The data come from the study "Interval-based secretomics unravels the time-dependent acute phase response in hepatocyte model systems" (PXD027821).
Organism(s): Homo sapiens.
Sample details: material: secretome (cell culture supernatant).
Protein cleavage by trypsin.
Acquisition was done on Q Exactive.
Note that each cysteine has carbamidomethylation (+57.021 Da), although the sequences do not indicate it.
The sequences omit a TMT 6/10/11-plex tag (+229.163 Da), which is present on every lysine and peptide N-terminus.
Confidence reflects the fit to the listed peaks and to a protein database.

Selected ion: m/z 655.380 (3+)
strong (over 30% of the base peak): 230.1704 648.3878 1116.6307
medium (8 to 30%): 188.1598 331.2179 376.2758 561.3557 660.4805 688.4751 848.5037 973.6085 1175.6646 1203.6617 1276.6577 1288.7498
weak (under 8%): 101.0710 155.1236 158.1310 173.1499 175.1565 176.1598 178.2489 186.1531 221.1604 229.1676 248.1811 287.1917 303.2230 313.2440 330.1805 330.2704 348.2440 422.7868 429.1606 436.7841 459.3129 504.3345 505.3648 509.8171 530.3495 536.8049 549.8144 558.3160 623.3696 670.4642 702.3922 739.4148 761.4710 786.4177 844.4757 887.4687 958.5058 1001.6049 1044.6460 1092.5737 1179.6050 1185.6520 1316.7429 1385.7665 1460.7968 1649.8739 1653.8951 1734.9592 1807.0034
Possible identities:
- TKPSEDSLSGQK (confidence 99%)
Modified residues: only the fixed ones | Molecular formula: C76[13C]12H149N18[15N]3O28 | Calculated monoisotopic mass: 1963.1195 Da | Share of listed intensity explained: 78% | Bond coverage: 11 of 11 | Precursor neutral mass: 1963.118 Da | Order not shown by the fragments: none
Annotated peaks:
230.1704,cleaved tag
1116.6307,b6
648.3878,y4
376.2758,y1
561.3557,y3
688.4751,b2
660.4805,a2
1203.6617,b7
848.5037,y6
1276.6577,y10
973.6085,a5
331.2179,b1
1288.7498,a8
1175.6646,a7
303.2230,a1
761.4710,y5
1001.6049,b5
504.3345,y2
1185.6520,b7-H2O
429.1606,PSED internal
1316.7429,b8
702.3922,b9 2+
1179.6050,y9
436.7841,b4 2+
786.4177,b11-NH3 2+
1460.7968,b10
1385.7665,b9-H2O
101.0710,immonium Q
1092.5737,y8
549.8144,b6-H2O 2+
670.4642,b2-H2O